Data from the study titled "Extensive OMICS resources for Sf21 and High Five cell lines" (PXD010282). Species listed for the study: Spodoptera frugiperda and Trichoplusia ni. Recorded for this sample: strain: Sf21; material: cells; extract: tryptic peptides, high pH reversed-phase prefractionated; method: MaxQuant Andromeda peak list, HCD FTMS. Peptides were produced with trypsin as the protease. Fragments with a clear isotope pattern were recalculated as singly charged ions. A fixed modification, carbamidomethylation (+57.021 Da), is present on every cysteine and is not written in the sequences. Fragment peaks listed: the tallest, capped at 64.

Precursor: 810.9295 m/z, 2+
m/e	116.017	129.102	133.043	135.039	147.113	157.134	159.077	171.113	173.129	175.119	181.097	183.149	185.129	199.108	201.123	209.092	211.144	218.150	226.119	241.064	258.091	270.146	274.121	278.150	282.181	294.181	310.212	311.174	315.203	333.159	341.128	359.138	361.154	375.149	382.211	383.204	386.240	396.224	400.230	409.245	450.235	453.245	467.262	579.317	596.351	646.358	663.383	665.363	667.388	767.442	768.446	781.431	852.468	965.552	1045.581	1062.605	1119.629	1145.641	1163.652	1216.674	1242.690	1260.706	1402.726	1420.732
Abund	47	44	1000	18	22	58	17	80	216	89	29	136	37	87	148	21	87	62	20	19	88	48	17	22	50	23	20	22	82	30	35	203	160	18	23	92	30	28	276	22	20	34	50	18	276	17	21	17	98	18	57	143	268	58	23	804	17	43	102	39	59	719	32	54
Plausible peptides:
1. SLCPTPIANAPVPQR (confidence 0.99)
PTMs: only the fixed ones
Elemental formula: C70H117N21O21S
Calculated monoisotopic mass: 1619.8454 Da
Precursor error: -0.6 ppm
Matched intensity: 88%
Backbone bonds with an ion: 11 of 14
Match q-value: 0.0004
Order taken from the database: S1-L2, P11-V12, P13-Q14
Peaks accounted for: y1 at 175.119 | y3 at 400.230 | y5 at 596.351 | y6 at 667.388 | y7 at 781.431 | y8 at 852.468 | y9 at 965.552 | y10 at 1062.605 | y11 at 1163.652 | y12 at 1260.706 | y13 at 1420.732 | b2 at 201.123 | b3 at 361.154 | y3-NH3 at 383.204 | y10-NH3 at 1045.581 | y11-H2O at 1145.641 | y12-H2O at 1242.690 | y13-H2O at 1402.726 | a2 at 173.129 | a3 at 333.159 | internal-IA-CO at 157.134 | internal-PT-CO at 171.113 | internal-PT-H2O at 181.097 | internal-PI-CO at 183.149 | internal-IA at 185.129 | internal-PT at 199.108 | internal-PI at 211.144 | internal-PQ at 226.119 | internal-CP at 258.091 | internal-LC at 274.121 | internal-PIA at 282.181 | internal-PVP at 294.181 | internal-CPT-H2O at 341.128 | internal-CPT at 359.138 | internal-NAPV at 382.211 | internal-PIAN at 396.224 | internal-PTPI at 409.245 | internal-PIANA at 467.262 | Imm-C(cam) at 133.043